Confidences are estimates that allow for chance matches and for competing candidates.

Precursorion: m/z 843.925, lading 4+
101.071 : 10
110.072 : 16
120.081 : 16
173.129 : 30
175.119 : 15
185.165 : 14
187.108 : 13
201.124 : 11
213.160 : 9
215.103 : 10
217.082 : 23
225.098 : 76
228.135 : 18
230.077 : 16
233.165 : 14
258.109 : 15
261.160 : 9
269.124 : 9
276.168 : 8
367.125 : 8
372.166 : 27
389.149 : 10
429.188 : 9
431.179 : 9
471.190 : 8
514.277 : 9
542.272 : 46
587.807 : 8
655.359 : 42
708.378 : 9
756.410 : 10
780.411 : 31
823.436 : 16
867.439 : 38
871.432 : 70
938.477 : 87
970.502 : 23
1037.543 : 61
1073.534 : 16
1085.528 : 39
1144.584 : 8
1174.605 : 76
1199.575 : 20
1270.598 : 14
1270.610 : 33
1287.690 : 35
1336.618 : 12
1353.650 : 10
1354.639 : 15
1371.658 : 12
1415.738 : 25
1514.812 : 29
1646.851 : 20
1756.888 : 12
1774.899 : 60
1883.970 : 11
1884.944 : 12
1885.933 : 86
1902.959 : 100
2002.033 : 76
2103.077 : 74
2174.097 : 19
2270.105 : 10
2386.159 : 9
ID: SHFGLITDVDNATVQEMVQLHVASPYMLTR - 99%
Theoretical neutral mass: 3371.6642 Da; Matched intensity: 91%; Bonds covered: 25 of 29; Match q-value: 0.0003; Protein: Uncharacterized oxidoreductase YmfI (ymfI, O31767); Position in protein: 89-118; Neutral mass: 3371.671 Da
Peak labels: Q immonium = 101.071, H immonium = 110.072, F immonium = 120.081, int TV-CO = 173.129, y1 = 175.119, int DV-CO = 187.108, int TV = 201.124, int DV = 215.103, int TD = 217.082, b2 = 225.098, int VQ = 228.135, int DN = 230.077, int QE = 258.109, y2 = 276.168, b3 = 372.166, int QEM = 389.149, b4 = 429.188, int TDVD = 431.179, a5 = 514.277, b5 = 542.272, y10++ = 587.807, b6 = 655.359, y12++ = 708.378, b7 = 756.410, y6 = 780.411, y14++ = 823.436, y7 = 867.439, b8 = 871.432, y8 = 938.477, b9 = 970.502, y9 = 1037.543, b10 = 1085.528, y20++ = 1144.584, y10 = 1174.605, b11 = 1199.575, b12 = 1270.610, y11 = 1287.690, b13-H2O = 1353.650, b13-NH3 = 1354.639, b13 = 1371.658, y12 = 1415.738, y13 = 1514.812, y15-H2O = 1756.888, y15 = 1774.899, y16-H2O = 1884.944, y16-NH3 = 1885.933, y16 = 1902.959, y17 = 2002.033, y18 = 2103.077, y19 = 2174.097, y21-NH3 = 2386.159

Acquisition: The sample analysed here came from Bacillus subtilis subsp. subtilis str. 168. Proteolysis: trypsin. Which instrument? Q Exactive.